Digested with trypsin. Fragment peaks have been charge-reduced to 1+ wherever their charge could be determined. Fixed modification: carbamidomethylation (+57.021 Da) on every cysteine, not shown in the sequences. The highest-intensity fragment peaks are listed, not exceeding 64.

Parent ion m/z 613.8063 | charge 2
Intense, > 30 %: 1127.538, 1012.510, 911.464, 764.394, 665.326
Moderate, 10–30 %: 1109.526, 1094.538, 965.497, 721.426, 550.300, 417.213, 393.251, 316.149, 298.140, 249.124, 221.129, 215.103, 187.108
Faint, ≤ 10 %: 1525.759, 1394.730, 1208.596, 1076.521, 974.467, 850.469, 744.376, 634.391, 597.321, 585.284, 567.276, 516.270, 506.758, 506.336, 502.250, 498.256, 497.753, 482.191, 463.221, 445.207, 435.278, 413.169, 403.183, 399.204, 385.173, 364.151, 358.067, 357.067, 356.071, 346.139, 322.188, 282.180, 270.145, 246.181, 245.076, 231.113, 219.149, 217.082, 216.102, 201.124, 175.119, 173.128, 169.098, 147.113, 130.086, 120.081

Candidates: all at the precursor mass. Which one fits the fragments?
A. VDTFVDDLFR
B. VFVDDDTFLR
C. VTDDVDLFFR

A. Number of matched b and y ions: 12 for A, 3 for B and 6 for C.

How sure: confident
Matched peaks:
175.119	y1+
322.188	y2+
550.300	y4+
665.326	y5+
764.394	y6+
911.464	y7+
1012.510	y8+
506.758	y8++
1127.538	y9+
215.103	b2+
316.149	b3+
463.221	b4+
497.753	y8-H2O++
1109.526	y9-H2O+
298.140	b3-H2O+
445.207	b4-H2O+
187.108	a2+
217.082	internal DT
221.129	internal TF-CO
231.113	internal TF-H2O
249.124	internal TF
346.139	internal DTF-H2O
364.151	internal DTF
120.081	F immonium